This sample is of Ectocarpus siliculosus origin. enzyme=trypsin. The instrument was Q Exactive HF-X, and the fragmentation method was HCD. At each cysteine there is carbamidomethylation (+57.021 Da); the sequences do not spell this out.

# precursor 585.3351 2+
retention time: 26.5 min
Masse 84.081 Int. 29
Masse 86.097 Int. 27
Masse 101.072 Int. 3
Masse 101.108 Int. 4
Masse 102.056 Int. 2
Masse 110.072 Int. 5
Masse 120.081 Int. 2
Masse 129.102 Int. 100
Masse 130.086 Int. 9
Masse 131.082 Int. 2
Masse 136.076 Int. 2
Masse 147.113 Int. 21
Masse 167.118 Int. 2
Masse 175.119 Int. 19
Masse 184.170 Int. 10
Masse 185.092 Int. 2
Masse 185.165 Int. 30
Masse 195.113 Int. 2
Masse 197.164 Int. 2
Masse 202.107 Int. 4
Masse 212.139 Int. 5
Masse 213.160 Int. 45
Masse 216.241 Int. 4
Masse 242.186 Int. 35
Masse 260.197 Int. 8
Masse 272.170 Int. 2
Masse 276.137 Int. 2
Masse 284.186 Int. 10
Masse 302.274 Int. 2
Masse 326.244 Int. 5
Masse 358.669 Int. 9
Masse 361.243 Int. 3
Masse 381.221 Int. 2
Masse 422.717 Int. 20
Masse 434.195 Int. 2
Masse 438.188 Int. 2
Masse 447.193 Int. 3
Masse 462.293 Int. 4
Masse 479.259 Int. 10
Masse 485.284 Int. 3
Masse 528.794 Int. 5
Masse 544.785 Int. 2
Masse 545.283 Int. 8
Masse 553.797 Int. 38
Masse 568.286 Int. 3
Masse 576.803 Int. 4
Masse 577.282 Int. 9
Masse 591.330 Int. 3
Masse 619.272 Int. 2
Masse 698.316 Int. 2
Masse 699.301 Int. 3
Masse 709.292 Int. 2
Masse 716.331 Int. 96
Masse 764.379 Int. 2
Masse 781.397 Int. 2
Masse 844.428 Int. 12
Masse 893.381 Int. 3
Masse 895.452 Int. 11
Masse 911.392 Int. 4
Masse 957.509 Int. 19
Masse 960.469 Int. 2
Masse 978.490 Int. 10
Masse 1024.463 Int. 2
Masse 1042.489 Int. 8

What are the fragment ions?
175.119 [y1], 434.195 [y4], 716.331 [y7], 358.669 [y7^2+], 844.428 [y8], 422.717 [y8^2+], 957.509 [y9], 479.259 [y9^2+], 528.794 [y10^2+], 213.160 [b2], 326.244 [b3], 698.316 [y7-H2O], 699.301 [y7-NH3], 185.165 [a2], 242.186 [internal-LK], 84.081 [immonium K-NH3], 86.097 [immonium L/I], 101.108 [immonium K]

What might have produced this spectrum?
IVLKPNAGSDR
Reliability: 0.99